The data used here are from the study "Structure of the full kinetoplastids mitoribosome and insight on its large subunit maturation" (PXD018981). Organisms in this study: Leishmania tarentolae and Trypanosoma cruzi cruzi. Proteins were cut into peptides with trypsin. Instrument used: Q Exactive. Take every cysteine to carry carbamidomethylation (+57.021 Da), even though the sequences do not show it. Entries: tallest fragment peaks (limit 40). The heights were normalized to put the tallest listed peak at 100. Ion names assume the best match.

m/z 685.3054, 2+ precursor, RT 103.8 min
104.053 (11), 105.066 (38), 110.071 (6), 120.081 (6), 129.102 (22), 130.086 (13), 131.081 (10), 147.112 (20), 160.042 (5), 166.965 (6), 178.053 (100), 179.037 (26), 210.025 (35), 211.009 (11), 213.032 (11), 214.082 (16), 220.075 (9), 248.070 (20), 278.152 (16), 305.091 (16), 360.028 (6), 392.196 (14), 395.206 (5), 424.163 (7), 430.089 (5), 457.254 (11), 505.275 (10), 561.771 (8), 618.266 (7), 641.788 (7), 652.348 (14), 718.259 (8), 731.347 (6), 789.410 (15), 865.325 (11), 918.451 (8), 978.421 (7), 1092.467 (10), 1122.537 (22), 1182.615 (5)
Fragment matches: 147.11: y1 +K; 278.15: y2 +M; 392.20: y3 +N; 505.28: y4 +L; 652.35: y5 +F; 789.41: y6 +H; 395.21: y6++; 918.45: y7 +E; 1122.54: y9 +GF; 561.77: y9++; 641.79: y10++ +C; 248.07: b2 +SC; 305.09: b3 +G; 718.26: b6 +FEH; 865.33: b7 +F; 978.42: b8 +L; 1092.47: b9 +N; 129.10: y1-H2O; 130.09: y1-NH3; 424.16: b7-H2O++; 220.08: a2; 104.05: immonium M; 110.07: immonium H; 120.08: immonium F
Possible identities:
#1 SCGFEHFLNMK: 0.99
Modified residues: only the fixed ones
Formula: C60H88N16O17S2
Calculated mass: 1368.5955 Da
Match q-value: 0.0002
Protein match: Transketolase-like pyrimidine-binding domain-containing protein (ECC02_003655, A0A7J6YAD1)
Organism: Trypanosoma cruzi
Observed mass: 1368.596 Da
Order not fixed by the main ion series: none